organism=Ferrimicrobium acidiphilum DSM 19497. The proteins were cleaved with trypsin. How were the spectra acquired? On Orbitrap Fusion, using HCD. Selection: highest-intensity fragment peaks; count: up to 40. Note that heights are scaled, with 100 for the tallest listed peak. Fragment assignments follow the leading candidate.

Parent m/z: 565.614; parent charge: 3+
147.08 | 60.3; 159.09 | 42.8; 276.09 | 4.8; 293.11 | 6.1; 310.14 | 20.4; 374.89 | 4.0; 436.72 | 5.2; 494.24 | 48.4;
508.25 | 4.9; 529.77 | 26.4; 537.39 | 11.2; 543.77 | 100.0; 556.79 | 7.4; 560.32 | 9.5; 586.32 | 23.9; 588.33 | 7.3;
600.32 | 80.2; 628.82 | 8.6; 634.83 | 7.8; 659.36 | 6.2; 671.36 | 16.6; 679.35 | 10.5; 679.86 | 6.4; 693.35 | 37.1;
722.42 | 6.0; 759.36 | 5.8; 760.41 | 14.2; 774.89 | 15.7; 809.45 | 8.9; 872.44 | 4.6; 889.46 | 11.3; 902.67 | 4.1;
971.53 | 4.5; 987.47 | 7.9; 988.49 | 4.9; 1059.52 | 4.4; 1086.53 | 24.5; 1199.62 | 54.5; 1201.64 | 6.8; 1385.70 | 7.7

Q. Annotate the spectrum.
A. 147.08 -> y1 +Q, 310.14 -> y2 +Y, 759.36 -> b7, 872.44 -> b8 +L, 436.72 -> b8 2+, 987.47 -> b9 +D, 494.24 -> b9 2+, 1086.53 -> b10 +V, 543.77 -> b10 2+, 1199.62 -> b11 +L, 600.32 -> b11 2+, 1385.70 -> b12 +W, 693.35 -> b12 2+, 774.89 -> b13 2+ +Y, 293.11 -> y2-NH3, 159.09 -> imm. W

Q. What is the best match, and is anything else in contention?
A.
  AAEVNHHLDVLWYQ [confident]

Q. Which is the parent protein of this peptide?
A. Superoxide dismutase [Ni] (sodN, A0A0D8FWJ3), residues 135 to 148.

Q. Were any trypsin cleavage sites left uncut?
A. No.

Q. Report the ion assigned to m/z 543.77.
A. Peak at m/z 543.77, assigned b10 2+: the first 10 residues (AAEVNHHLDV), charge 2+.

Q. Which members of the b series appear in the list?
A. b7, b8, b9, b10, b11, b12 and b13.